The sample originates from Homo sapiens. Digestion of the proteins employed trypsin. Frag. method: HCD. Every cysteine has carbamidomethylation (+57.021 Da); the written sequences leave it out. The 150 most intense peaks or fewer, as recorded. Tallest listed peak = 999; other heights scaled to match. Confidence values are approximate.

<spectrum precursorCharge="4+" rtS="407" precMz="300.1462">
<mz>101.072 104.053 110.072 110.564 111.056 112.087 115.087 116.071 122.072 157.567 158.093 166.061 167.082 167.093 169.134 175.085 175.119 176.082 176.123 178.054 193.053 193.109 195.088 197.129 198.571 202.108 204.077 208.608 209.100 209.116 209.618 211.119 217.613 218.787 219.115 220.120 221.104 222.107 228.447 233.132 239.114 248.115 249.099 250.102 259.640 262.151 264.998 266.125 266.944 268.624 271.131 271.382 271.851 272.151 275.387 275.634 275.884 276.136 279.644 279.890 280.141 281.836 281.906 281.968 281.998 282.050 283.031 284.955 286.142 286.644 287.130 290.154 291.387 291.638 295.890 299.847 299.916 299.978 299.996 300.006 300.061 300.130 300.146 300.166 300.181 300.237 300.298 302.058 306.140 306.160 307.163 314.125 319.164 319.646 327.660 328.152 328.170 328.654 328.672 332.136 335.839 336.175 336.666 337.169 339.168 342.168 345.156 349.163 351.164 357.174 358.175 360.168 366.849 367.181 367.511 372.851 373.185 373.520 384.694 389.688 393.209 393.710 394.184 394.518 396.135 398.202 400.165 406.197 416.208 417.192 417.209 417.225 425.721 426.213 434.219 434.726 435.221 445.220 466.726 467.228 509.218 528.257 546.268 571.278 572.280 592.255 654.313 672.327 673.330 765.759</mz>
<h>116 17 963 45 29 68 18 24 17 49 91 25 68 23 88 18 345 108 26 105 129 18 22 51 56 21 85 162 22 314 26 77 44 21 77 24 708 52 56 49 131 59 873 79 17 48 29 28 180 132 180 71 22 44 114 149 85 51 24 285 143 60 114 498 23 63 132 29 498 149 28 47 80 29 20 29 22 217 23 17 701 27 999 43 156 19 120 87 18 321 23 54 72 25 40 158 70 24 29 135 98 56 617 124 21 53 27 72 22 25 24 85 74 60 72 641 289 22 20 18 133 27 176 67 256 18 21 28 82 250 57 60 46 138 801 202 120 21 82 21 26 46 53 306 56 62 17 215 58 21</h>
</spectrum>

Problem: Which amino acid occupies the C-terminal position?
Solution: Arginine, written R.

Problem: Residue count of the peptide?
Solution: A total of 9 residues.

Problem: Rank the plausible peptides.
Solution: QHM(+15.99)LTHQMR
Est. probability: 0.99

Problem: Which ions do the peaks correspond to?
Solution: p(4+) (300.146) | immonium H (110.072) | b2-17 (249.099) | y3 (434.219) | int. TH-18 (221.104) | y5(2+) (336.666) | y4(2+) (286.142) | y1 (175.119) | y2 (306.160) | y4 (571.278) | b3-17 (396.135) | y3-17 (417.192) | y5 (672.327) | y7-64(2+) (434.726) | y5-17(2+) (328.152) | y4(2+) 13C (286.644) | y6(2+) (393.209) | int. TH (239.114) | y5(2+) 13C (337.169) | y3 13C (435.221) | a1 (101.072) | y1-17 (158.093) | y7(2+) (466.726) | y3-18 (416.208) | b2-17 13C (250.102) | int. TH-28 (211.119) | b3-64 (349.163) | immonium R-17 (112.087) | b2-18 (248.115) | y5 13C (673.330) | y4 13C (572.280) | b3-17(2+) (198.571) | int. TH-18 13C (222.107) | y3(2+) (217.613) | y5-18(2+) (327.660) | b2 (266.125) | y6(2+) 13C (393.710) | y1 13C (176.123) | b4-17 (509.218) | y8(3+) (357.174) | y5-17(2+) 13C (328.654) | y2 13C (307.163) | y3-17(2+) (209.100) | y7(2+) 13C (467.228) | y6-17(2+) (384.694) | p-17(4+) (295.890) | immonium M (104.053) | y5-18 (654.313)

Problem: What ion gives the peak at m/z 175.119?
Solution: m/z 175.119, ion y1, the last residue (R), charge 1+.

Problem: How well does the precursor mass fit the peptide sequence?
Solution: A theoretical m/z of 300.1458 puts the error at +1.2 ppm.